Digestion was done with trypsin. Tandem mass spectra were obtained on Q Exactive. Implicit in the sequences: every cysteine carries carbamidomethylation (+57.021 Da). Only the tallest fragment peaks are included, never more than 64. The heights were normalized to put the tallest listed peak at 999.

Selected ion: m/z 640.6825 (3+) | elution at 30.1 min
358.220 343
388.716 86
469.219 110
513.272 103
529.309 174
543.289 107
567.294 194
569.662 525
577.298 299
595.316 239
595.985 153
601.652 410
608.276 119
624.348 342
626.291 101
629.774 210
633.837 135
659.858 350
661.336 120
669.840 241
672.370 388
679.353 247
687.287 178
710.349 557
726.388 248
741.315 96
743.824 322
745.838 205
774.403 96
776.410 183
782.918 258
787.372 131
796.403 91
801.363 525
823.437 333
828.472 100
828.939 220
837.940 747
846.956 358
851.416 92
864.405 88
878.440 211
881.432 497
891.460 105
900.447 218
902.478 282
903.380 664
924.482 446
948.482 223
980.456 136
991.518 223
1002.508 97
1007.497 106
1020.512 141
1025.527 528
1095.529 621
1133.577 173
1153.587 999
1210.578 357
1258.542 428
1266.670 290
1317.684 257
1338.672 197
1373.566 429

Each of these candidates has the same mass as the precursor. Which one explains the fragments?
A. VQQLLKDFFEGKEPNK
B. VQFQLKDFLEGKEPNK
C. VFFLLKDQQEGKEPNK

Answer: A
Ion matches (b and y): 8 for A, 2 for B and 1 for C.

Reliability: 99%
Peak identities: 672.370 [y6], 846.956 [y14²⁺], 1210.578 [y10], 902.478 [y15-NH3²⁺], 782.918 [y13²⁺], 726.388 [y12²⁺], 669.840 [y11²⁺], 948.482 [y8], 1338.672 [y11]